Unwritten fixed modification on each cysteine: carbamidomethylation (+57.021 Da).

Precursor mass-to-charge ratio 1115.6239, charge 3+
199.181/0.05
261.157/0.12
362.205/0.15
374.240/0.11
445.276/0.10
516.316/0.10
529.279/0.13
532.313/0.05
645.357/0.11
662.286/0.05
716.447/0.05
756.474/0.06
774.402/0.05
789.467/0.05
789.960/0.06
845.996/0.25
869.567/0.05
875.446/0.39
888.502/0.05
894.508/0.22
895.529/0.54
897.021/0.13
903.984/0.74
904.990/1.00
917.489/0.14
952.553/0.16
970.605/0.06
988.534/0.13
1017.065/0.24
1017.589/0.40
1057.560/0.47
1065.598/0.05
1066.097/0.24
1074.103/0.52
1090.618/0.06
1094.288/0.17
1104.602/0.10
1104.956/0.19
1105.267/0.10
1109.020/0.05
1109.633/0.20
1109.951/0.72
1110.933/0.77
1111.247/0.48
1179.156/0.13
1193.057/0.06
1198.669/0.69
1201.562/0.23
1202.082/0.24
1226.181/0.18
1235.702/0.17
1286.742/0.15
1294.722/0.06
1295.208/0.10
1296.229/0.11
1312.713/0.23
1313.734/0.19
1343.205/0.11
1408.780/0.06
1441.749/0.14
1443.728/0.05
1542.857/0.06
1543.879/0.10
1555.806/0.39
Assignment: IITTTNLHPVKIVM(+15.99)LVNENPLLTEEAALNK (99%)
PTMs: oxidation on M14
Elemental formula: C149H254N38O46S
Explained intensity: 48%
Bond coverage: 17 of 29
From protein: Ankyrin repeat and MYND domain-containing protein 2 (ANKMY2, Q8IV38)
Position in protein: 167-196
Residues the ladder does not order: I1-L7, P9-V10, K11-M14, P20-L21, N29-K30
Peak labels: 261.157 -> y_2 +NK | 374.240 -> y_3 +L | 445.276 -> y_4 +A | 516.316 -> y_5 +A | 645.357 -> y_6 +E | 774.402 -> y_7 +E | 875.446 -> y_8 +T | 988.534 -> y_9 +L | 1198.669 -> y_11 +PL | 1312.713 -> y_12 +N | 1441.749 -> y_13 +E | 1555.806 -> y_14 +N | 1226.181 -> y_22^2 | 1294.722 -> y_23^2 +H | 894.508 -> b_8 | 1090.618 -> b_10 +PV | 789.467 -> b_14^2 | 845.996 -> b_15^2 +L | 895.529 -> b_16^2 +V | 952.553 -> b_17^2 +N | 1017.065 -> b_18^2 +E | 1074.103 -> b_19^2 +N | 1179.156 -> b_21^2 +PL | 1235.702 -> b_22^2 +L | 1542.857 -> b_28^2 | 1065.598 -> b_19-17^2 | 199.181 -> a_2 | 1094.288 -> precursor-64^3 | 1109.633 -> precursor-18^3 | 1109.951 -> precursor-17^3

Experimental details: Sample origin: Homo sapiens. Digestion: trypsin. Fragmentation | HCD.